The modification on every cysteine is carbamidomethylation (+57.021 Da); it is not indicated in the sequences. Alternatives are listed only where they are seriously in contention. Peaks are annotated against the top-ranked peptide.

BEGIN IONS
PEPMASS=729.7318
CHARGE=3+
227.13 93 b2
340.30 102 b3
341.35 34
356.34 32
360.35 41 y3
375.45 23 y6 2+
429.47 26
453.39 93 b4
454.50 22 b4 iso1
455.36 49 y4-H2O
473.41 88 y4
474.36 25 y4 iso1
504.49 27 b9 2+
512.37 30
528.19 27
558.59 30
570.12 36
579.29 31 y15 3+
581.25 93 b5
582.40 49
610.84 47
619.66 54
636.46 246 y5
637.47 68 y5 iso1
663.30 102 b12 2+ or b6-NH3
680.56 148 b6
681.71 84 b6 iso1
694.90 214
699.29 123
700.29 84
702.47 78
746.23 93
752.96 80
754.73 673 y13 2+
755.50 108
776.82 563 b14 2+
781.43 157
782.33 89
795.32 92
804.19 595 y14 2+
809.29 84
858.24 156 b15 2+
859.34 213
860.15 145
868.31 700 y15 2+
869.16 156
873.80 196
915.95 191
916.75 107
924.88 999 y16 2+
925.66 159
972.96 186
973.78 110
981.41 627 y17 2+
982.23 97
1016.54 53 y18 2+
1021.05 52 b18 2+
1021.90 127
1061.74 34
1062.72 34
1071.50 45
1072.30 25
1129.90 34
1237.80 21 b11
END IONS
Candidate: (ac)-LAILQVGNRDDSNLYINVK [0.85]
Elemental formula: C96H159N27O31; Calculated mass: 2186.1695 Da; Explained intensity: 63%; Bonds covered: 13 of 18; Precursor neutral mass: 2186.174 Da; Residues the ladder does not order: G7-R9, S12-N13, N17-V18

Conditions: Taxonomy: Homo sapiens. BioID proximity biotinylation was used to map the in-cell neighbours of the invadopodia protein Tks5 in MDA-MB-231 breast cancer cells seeded on gelatin. Biotinylated proteins captured from cells expressing full-length Tks5-BirA*, PX-domain-deleted Tks5-BirA* (short form, not localized to invadopodia) or BirA* alone were compared by label-free quantification, with biological duplicates each injected three times. Sample details: strain: MDA-MB-231; material: cells; extract: avidin pulldown of biotinylated proteins. Proteins were cut into peptides with trypsin. Mass spectrometer used: LTQ Orbitrap Velos. Fragment m/z values are accurate only to about 0.5.